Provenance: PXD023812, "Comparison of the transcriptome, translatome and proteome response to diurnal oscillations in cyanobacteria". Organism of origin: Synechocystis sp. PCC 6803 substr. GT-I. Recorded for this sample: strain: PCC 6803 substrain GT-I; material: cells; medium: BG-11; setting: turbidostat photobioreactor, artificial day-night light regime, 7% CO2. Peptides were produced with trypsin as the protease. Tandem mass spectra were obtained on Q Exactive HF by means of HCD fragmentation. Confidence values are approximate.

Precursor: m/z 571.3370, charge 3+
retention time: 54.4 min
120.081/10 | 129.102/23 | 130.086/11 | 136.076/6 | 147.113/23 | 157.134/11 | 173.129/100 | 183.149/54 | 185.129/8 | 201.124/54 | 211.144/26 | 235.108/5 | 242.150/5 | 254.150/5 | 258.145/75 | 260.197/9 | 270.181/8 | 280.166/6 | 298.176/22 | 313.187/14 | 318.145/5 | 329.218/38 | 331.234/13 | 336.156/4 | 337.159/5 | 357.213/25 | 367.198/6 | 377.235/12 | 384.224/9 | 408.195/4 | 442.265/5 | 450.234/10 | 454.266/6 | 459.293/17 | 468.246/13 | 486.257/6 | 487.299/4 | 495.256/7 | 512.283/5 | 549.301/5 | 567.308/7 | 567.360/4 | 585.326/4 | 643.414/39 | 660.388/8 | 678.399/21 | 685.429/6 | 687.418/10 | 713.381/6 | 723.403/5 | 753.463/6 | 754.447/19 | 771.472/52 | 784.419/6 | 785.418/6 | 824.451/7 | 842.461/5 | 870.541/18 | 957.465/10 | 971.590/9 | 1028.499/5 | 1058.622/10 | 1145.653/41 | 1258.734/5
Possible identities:
- SLGVPISSTVQAIQAIK - 99%
Mods: none
Mass error: +0.7 ppm
Share of listed intensity explained: 82%
Cleavages seen: 14 of 16
Species: Synechocystis sp.
Precursor neutral mass: 1710.989 Da
Termini: one end was not made by the enzyme
Fragment annotation: 173.129 [a2], 258.145 [b3], 201.124 [b2], 183.149 [internal PI-CO], 771.472 [y7], 1145.653 [y11], 643.414 [y6], 329.218 [a4], 211.144 [internal PI], 357.213 [b4], 147.113 [y1], 129.102 [y1-H2O], 298.176 [internal PIS], 678.399 [y13^2+], 754.447 [y7-NH3], 870.541 [y8], 459.293 [y4], 313.187 [internal QAI], 331.234 [y3], 130.086 [y1-NH3], 157.134 [internal AI-CO], 1058.622 [y10], 384.224 [internal AIQA], 971.590 [y9], 260.197 [y2], 270.181 [internal LGV], 185.129 [internal AI], 824.451 [b9-H2O], 454.266 [b5], 280.166 [internal PIS-H2O], 486.257 [internal PISST], 242.150 [internal IQ], 442.265 [y4-NH3], 1258.734 [y12], 842.461 [b9], 254.150 [internal GVP], 723.403 [b8-H2O], 585.326 [internal PISSTV]